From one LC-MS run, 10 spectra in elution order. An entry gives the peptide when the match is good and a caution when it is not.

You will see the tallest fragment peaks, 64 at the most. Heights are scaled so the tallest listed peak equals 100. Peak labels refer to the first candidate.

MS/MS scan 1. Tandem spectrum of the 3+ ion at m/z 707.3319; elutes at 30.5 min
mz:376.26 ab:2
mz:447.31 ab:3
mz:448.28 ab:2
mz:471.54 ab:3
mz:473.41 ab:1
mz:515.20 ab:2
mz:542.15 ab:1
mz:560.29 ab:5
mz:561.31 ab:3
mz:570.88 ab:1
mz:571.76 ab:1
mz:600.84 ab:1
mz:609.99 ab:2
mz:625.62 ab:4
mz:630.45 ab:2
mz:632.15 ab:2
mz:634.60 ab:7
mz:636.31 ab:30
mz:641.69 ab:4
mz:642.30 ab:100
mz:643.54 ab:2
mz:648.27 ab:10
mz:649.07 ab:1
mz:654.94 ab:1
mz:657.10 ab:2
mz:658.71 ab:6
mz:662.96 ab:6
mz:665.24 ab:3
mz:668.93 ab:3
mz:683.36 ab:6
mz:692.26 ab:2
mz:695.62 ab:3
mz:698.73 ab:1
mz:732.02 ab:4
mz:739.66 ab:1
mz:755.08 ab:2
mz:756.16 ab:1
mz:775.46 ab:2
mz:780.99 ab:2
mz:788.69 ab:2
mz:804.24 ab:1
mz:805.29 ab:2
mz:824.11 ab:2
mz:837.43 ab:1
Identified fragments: 376.26: y1+ +K(tmt); 447.31: y2+ +A; 560.29: y3+ +L; 683.36: y10++; 658.71: b9++; 775.46: y12-H3PO4++
First choice: (tmt)-RSS(ph)DGSLS(ph)HEDLAK(tmt) (0.25); else (tmt)-RSS(ph)DGS(ph)LSHEDLAK(tmt) (0.25); else (tmt)-RS(ph)SDGS(ph)LSHEDLAK(tmt) (0.25); else (tmt)-RS(ph)SDGSLS(ph)HEDLAK(tmt) (0.20)
Positional isomers that this scan does not fully resolve.

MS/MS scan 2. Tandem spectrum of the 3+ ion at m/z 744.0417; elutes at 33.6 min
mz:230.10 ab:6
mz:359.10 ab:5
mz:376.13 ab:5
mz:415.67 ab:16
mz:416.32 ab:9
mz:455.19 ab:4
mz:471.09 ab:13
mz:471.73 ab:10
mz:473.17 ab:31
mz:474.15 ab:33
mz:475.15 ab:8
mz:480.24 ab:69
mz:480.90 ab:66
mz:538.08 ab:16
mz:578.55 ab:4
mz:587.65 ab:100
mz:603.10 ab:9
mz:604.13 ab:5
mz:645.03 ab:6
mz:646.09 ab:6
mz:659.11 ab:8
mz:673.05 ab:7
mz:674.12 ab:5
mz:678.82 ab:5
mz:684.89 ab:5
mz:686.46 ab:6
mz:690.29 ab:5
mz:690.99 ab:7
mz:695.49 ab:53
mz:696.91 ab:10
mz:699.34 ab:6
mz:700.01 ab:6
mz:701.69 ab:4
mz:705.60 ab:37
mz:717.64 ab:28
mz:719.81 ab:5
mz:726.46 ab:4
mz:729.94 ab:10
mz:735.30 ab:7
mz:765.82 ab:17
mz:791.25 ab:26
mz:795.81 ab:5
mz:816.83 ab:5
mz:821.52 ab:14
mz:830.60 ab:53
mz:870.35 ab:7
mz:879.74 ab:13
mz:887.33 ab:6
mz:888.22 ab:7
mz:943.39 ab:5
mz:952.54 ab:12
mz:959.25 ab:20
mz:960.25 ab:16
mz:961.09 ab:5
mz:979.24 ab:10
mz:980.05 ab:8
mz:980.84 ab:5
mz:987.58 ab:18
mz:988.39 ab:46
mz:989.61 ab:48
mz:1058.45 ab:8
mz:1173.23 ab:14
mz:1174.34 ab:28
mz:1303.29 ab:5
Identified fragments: 376.13: y1+ +K(tmt); 473.17: y2+ +P; 830.60: y3+ +K(tmt); 415.67: y3++; 538.08: y5++ +DE; 645.03: y7++ +DV; 695.49: y8++ +T; 474.15: b2+ +(tmt)-ED; 603.10: b3+ +E; 471.73: b6++ +AS(ph)T; 879.74: b11++; 455.19: y2-H2O+; 729.94: y9-H3PO4++; 765.82: y10-H3PO4++; 887.33: y12-H3PO4++; 1058.45: b8-H3PO4+; 480.24: b7-H3PO4++ or y4++; 587.65: y6++ or b9-H3PO4++; 959.25: b7-H3PO4+ or y4+; 475.15: b2+ M+1; 604.13: b3+ M+1
First choice: (tmt)-EDEAS(ph)TDVDEK(tmt)PK(tmt) (0.65); else (tmt)-EDEAST(ph)DVDEK(tmt)PK(tmt) (0.30)
Positional isomers that this scan does not fully resolve.

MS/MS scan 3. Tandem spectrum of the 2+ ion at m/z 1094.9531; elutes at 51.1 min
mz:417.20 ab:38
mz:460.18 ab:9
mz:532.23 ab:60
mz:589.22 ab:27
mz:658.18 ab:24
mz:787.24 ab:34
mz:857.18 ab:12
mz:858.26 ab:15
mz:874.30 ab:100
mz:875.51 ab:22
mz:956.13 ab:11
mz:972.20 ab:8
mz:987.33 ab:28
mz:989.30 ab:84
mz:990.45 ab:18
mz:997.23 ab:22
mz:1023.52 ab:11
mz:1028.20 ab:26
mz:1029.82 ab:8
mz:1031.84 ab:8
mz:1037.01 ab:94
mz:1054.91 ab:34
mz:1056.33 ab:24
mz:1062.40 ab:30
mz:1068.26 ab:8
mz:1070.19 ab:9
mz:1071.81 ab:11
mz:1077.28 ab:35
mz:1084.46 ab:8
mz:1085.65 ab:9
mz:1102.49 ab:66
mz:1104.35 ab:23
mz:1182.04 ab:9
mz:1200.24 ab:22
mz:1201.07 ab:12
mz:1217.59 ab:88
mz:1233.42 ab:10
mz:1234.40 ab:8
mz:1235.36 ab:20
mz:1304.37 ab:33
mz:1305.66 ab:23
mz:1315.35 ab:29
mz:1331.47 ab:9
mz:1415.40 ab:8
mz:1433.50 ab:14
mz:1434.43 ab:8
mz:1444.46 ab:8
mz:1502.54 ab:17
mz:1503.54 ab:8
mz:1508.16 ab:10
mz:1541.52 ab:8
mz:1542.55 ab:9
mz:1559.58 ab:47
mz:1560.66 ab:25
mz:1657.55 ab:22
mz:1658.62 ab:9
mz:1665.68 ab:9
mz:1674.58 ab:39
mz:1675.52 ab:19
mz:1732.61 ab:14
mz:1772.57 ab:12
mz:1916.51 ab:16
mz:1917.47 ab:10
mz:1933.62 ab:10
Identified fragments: 417.20: y3+ +LER; 532.23: y4+ +D; 874.30: y7+ +NLD; 989.30: y8+ +D; 1104.35: y9+ +D; 1233.42: y10+ +E; 1304.37: y11+ +A; 1433.50: y12+ +E; 460.18: b2+ +(tmt)-ET; 589.22: b3+ +E; 956.13: b6+ +S(ph)EA; 1200.24: b8+ +ED; 1315.35: b9+ +D; 1542.55: b11+ +NL; 1657.55: b12+ +D; 1772.57: b13+ +D; 1415.40: y12-H2O+; 1502.54: y13-H3PO4+; 1732.61: y15-H3PO4+; 658.18: b4-H3PO4+; 787.24: b5-H3PO4+; 858.26: b6-H3PO4+; 987.33: b7-H3PO4+; 1068.26: b7-NH3+; 1102.49: b8-H3PO4+; 1331.47: b10-H3PO4+; 1444.46: b11-H3PO4+; 1559.58: b12-H3PO4+; 1674.58: b13-H3PO4+; 1085.65: p-H2O++; 990.45: y8+ M+1; 1201.07: b8+ M+1; 1234.40: y10+ M+1; 1434.43: y12+ M+1; 1503.54: y13-H3PO4+ M+1; 1560.66: b12-H3PO4+ M+1; 1658.62: b12+ M+1; 1675.52: b13-H3PO4+ M+1
First choice: (tmt)-ETES(ph)EAEDDNLDDLER (0.98)
Modifications: a TMT 6/10/11-plex tag on the N-terminus and phosphorylation on S4
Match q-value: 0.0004
Stretches of unproven order: E1-T2, N10-L11, L14-R16

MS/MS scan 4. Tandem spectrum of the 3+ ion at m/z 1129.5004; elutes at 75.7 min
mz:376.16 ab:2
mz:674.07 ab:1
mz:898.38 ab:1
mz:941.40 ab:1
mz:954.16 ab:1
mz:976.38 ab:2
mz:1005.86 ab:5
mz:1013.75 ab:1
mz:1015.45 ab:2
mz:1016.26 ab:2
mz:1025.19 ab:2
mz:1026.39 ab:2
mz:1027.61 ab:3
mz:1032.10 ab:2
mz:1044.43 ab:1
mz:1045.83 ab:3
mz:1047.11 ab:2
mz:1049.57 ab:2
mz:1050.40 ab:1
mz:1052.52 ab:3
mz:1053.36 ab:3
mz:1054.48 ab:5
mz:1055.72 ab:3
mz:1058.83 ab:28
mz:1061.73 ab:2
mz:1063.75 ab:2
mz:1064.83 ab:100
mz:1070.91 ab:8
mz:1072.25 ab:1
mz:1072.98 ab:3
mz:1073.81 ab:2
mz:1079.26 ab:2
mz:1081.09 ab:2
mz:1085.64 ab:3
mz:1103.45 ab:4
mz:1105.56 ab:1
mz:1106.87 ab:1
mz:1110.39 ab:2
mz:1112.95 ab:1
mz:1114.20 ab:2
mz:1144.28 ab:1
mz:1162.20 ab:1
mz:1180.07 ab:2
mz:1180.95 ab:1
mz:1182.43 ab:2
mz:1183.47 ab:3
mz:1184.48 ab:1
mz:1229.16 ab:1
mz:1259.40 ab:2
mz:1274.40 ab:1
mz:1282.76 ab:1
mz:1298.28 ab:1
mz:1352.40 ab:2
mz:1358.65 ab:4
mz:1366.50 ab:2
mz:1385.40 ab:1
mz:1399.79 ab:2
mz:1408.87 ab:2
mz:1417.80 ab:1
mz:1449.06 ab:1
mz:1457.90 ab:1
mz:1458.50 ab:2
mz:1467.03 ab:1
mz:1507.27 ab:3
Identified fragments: 1053.36: y6+; 1182.43: y7+ +E; 1064.83: y15++; 1045.83: b16++; 1072.98: y16-H3PO4++
First choice: (tmt)-IGHHS(ph)TSDDSSAYRS(ph)VDEVNYWDK(tmt) (0.15); else (tmt)-IGHHSTS(ph)DDSSAYRS(ph)VDEVNYWDK(tmt) (0.10); else (tmt)-IGHHS(ph)TSDDSS(ph)AYRSVDEVNYWDK(tmt) (0.10); else (tmt)-IGHHS(ph)TSDDS(ph)SAYRSVDEVNYWDK(tmt) (0.10)
Positional isomers that this scan does not fully resolve.

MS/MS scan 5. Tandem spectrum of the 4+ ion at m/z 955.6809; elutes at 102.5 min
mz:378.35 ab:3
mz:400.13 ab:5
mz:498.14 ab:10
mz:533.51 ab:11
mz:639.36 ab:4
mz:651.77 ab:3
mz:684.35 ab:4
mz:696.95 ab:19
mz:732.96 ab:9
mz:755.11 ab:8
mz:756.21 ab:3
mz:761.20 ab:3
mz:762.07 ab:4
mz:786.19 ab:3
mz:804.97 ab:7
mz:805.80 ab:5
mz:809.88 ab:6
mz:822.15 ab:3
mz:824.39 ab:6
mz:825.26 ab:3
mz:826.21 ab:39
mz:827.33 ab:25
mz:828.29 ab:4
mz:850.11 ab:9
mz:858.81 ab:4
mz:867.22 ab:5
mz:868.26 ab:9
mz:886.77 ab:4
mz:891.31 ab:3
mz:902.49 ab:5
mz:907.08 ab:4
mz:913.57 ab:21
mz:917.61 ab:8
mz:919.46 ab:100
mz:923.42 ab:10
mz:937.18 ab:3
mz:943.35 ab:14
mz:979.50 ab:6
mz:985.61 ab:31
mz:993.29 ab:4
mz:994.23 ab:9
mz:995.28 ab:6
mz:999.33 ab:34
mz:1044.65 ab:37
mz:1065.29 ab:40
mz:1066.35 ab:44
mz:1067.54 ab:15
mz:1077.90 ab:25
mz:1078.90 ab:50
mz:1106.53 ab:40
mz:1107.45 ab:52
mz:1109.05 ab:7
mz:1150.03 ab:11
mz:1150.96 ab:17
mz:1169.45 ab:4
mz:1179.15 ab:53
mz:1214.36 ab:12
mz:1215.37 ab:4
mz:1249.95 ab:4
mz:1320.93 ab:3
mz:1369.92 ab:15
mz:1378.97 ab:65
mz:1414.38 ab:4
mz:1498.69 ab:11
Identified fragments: 891.31: y6+; 1077.90: y17++; 1106.53: y18++ +G; 1150.03: y19++ +S; 1214.36: y21++ +AG; 684.35: b6+; 755.11: b7+ +A; 826.21: b8+ +A; 923.42: b9+ +P; 994.23: b10+ +A; 732.96: b15++; 804.97: b17++ +GS; 917.61: b20++ +GPA; 1169.45: y20-H2O++; 824.39: b18-H2O++; 1065.29: b11+ or y30+++; 756.21: b7+ M+1; 827.33: b8+ M+1; 995.28: b10+ M+1
First choice: (tmt)-GGPEGGAAPAAPC(cam)AAGSGPADTEMEEVFDHGS(ph)PGK(tmt) (0.90)
Modifications: a TMT 6/10/11-plex tag on the N-terminus, carbamidomethylation on C13, phosphorylation on S32 and a TMT 6/10/11-plex tag on K35
Stretches of unproven order: G1-G6, A11-A14, P19-A20, D21-D29, H30-K35

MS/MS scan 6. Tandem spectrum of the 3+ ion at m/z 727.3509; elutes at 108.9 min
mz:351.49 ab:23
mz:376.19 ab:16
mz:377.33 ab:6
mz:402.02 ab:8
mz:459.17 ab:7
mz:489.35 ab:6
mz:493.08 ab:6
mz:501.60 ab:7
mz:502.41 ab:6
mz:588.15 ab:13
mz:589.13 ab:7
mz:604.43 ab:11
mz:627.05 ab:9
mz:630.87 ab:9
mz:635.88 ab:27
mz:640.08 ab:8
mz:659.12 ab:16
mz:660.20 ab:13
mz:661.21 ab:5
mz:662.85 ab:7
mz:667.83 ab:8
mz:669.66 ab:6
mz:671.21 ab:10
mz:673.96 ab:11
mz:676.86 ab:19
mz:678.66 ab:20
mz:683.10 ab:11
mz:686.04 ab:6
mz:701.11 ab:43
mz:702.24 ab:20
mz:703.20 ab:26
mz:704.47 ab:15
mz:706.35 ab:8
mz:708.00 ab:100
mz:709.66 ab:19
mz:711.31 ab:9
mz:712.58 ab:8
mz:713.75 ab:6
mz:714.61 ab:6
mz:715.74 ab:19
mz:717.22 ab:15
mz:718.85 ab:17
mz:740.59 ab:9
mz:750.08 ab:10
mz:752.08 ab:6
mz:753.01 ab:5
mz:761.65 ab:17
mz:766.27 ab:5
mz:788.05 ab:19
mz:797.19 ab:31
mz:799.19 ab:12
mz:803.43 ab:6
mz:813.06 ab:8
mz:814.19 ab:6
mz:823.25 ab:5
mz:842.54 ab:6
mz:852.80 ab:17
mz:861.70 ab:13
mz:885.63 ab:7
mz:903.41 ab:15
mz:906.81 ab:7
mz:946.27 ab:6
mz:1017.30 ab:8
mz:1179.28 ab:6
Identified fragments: 376.19: y1+ +K(tmt); 489.35: y2+ +I; 604.43: y3+ +D; 701.11: y4+ +P; 761.65: y12++; 861.70: y14++ +EA; 459.17: b3+ +(ac)-TEW; 588.15: b4+ +E; 659.12: b5+ +A; 740.59: b13++; 676.86: y11-H3PO4++; 712.58: y12-H3PO4++; 797.19: y13++ or b15-H3PO4++; 377.33: y1+ M+1; 589.13: b4+ M+1; 702.24: y4+ M+1
First choice: (ac)-TEWEAAT(ph)PAVAETPDIK(tmt) (0.90); else (ac)-TEWEAATPAVAET(ph)PDIK(tmt) (0.05)
Positional isomers that this scan does not fully resolve.
Modifications: acetylation on the N-terminus, phosphorylation on T7 and a TMT 6/10/11-plex tag on K17
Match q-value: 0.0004
Stretches of unproven order: T1-W3, A6-T13

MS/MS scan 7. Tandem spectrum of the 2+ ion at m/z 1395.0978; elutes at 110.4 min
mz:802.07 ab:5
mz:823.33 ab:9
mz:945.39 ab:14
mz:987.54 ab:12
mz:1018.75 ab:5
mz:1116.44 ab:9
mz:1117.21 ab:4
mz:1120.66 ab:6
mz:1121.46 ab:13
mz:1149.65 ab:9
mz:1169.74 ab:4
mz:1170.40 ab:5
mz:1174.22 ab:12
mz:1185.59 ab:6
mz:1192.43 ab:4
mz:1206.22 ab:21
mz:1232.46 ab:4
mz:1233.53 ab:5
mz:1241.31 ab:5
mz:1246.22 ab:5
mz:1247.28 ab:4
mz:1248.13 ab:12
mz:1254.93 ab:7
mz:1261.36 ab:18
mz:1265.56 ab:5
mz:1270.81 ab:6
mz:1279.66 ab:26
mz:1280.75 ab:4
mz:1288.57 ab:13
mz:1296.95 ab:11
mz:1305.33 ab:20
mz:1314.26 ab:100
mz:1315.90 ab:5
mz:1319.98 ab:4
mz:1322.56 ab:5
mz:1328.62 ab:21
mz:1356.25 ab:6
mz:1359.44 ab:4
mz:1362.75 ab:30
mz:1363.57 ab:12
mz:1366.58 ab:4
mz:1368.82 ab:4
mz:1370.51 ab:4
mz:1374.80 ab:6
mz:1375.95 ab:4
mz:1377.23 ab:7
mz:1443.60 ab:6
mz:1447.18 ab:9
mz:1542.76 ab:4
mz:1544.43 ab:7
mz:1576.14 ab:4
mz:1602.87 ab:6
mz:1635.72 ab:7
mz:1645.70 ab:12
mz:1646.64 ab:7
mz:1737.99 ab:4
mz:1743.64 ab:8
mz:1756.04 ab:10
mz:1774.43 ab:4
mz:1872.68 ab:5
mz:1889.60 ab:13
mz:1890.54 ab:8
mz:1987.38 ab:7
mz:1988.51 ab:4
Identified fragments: 802.07: y7+; 1248.13: y11+; 1377.23: y12+ +E; 987.54: b5+; 1116.44: b6+ +E; 1743.64: b11+; 1872.68: b12+ +E; 1328.62: b19++; 1359.44: y12-H2O+; 1185.59: b7-H3PO4+; 1265.56: b7-H2O+; 1314.26: b8-H3PO4+; 1443.60: b9-H3PO4+; 1645.70: b11-H3PO4+; 823.33: b11-H3PO4++; 1889.60: b13-H3PO4+; 945.39: b13-H3PO4++; 1018.75: b14-H3PO4++; 1149.65: b17-H3PO4++; 1206.22: b18-H3PO4++; 1279.66: b19-H3PO4++; 1646.64: b11-H3PO4+ M+1; 1890.54: b13-H3PO4+ M+1
First choice: (tmt)-AEAK(tmt)EES(ph)EESDEDM(ox)GFGLFD (0.95)
Modifications: a TMT 6/10/11-plex tag on the N-terminus, a TMT 6/10/11-plex tag on K4, phosphorylation on S7 and oxidation on M14
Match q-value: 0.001
Stretches of unproven order: A1-E5, S7-E8, S10-D11, M14-F19

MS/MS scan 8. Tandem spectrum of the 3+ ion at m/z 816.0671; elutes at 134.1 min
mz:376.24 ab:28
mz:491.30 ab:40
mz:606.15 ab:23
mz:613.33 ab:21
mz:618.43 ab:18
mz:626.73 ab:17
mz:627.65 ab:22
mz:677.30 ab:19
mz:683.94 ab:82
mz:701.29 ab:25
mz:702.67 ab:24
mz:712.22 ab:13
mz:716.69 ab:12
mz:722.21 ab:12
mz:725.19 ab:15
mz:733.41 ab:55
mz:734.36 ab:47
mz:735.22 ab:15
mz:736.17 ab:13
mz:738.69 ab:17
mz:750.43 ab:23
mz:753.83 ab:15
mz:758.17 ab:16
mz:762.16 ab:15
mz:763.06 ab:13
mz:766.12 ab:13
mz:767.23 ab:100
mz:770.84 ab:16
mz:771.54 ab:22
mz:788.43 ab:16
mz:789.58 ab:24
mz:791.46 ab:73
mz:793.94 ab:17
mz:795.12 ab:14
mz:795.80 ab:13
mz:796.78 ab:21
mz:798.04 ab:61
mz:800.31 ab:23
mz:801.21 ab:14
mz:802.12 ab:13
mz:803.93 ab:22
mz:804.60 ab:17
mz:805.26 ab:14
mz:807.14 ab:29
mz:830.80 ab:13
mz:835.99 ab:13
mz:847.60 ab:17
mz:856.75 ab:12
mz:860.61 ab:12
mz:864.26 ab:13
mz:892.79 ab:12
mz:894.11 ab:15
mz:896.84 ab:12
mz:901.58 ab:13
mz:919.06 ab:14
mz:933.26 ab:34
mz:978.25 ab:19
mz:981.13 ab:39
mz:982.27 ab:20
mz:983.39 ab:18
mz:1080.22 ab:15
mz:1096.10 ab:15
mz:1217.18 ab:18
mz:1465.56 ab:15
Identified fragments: 376.24: y1+ +K(tmt); 491.30: y2+ +D; 677.30: y3+ +W; 734.36: y4+ +G; 702.67: y10++; 683.94: b10++; 733.41: b11++ +V; 793.94: y12-H3PO4++; 618.43: b9-H2O++; 735.22: y4+ M+1
First choice: (tmt)-FSPNSS(ph)NPIIVSC(cam)GWDK(tmt) (0.45); else (tmt)-FS(ph)PNSSNPIIVSC(cam)GWDK(tmt) (0.35); else (tmt)-FSPNS(ph)SNPIIVSC(cam)GWDK(tmt) (0.15)
Positional isomers that this scan does not fully resolve.

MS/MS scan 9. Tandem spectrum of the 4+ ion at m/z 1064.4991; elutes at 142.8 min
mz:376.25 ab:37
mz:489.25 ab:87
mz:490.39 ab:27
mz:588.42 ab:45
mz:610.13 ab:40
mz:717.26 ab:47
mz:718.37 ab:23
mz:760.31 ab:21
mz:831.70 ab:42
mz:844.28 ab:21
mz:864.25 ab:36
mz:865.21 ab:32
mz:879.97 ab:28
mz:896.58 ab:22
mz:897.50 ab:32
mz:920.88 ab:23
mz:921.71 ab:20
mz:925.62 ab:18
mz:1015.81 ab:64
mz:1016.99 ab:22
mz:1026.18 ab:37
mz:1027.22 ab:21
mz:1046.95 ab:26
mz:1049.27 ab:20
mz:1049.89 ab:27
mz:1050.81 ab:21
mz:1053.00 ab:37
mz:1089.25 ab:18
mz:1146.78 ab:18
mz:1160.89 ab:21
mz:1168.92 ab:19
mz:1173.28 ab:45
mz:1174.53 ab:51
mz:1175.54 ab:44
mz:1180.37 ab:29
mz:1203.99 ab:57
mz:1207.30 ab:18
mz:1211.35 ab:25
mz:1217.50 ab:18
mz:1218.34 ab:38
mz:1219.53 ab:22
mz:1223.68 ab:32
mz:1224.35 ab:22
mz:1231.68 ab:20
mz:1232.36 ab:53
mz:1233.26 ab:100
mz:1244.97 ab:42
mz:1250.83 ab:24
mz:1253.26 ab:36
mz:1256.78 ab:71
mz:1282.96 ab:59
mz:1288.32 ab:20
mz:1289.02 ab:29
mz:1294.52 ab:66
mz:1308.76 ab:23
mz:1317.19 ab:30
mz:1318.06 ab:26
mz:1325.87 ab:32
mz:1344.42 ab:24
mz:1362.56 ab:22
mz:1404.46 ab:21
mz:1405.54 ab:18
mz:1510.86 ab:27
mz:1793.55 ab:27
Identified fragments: 376.25: y1+ +K(tmt); 489.25: y2+ +L; 588.42: y3+ +V; 717.26: y4+ +E; 864.25: y5+ +F; 1218.34: y8+ +PEQ; 1203.99: y19++; 1232.36: y20++ +G; 1289.02: y21++ +I; 1317.19: y22++ +G; 844.28: b5+; 1173.28: b8+ +SLE; 1325.87: b23++; 1344.42: b10-NH3+; 1233.26: b22-H3PO4++; 1404.46: b25++ or y24++; 490.39: y2+ M+1; 718.37: y4+ M+1; 1219.53: y8+ M+1
First choice: (tmt)-YGS(ph)LNSLESTSSSGIGSYSTQM(ox)SGTDNPEQFEVLK(tmt) (0.15); else (tmt)-Y(ph)GSLNSLESTSSSGIGSYSTQM(ox)SGTDNPEQFEVLK(tmt) (0.15); else (tmt)-YGSLNSLESTSSS(ph)GIGSYSTQM(ox)SGTDNPEQFEVLK(tmt) (0.10); else (tmt)-YGSLNSLESTSS(ph)SGIGSYSTQM(ox)SGTDNPEQFEVLK(tmt) (0.10)
Positional isomers that this scan does not fully resolve.

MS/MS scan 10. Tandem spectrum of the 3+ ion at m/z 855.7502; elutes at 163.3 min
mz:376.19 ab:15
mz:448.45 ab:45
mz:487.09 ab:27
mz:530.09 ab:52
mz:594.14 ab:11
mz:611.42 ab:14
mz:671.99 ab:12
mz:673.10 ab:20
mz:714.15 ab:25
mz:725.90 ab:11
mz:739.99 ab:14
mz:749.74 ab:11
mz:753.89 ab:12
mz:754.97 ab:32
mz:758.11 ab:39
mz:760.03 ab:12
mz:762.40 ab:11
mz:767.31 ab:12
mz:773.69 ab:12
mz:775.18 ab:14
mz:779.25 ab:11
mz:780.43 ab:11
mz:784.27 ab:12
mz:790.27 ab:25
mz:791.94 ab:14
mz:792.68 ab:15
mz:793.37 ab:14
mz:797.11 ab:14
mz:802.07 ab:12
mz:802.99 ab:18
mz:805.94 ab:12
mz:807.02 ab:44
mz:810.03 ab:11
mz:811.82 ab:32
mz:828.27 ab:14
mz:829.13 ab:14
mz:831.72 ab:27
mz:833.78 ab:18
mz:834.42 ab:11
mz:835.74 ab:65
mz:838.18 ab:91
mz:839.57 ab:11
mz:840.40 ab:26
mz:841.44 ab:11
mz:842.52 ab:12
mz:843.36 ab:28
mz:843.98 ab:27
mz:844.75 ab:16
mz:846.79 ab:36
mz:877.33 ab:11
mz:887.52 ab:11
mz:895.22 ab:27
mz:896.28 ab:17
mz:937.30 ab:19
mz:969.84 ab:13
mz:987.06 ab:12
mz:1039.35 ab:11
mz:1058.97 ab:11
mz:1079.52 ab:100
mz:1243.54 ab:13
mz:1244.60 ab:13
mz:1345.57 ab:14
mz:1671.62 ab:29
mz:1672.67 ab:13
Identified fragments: 376.19: y1+ +K(tmt); 895.22: y6+; 448.45: y6++; 611.42: y8++ +YY; 749.74: y10++ +FE; 673.10: b10++; 835.74: b12++ +YY; 969.84: b15-H3PO4++; 530.09: y3+ or y7++; 896.28: y6+ M+1
First choice: (tmt)-GFLDGVYSFEYYPST(ph)PGK(tmt) (0.70); else (tmt)-GFLDGVYSFEYYPS(ph)TPGK(tmt) (0.15)
Positional isomers that this scan does not fully resolve.

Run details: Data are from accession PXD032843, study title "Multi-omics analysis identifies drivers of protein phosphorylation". Organism of origin: Mus musculus. The study asks which genetic factors drive protein phosphorylation across genetically diverse mice. Heart, kidney and liver from one male and one female mouse of each of 58 Collaborative Cross strains were profiled for proteins, phosphopeptides and transcripts. Phosphorylation QTL were mapped and mediation analysis identified kinases and other regulators. Each run is a TMT multiplex of many mice. Sample conditions: strain: Collaborative Cross strains (mixed in multiplex); material: liver; treatment: fasted 6 hours; extract: Fe-NTA phosphopeptide enrichment; multiplexed samples: male and female mice of 58 Collaborative Cross strains plus pooled reference. Proteins were digested with trypsin. Fragmentation | CID. Fragment masses are of low resolution, good to about 0.5 m/z.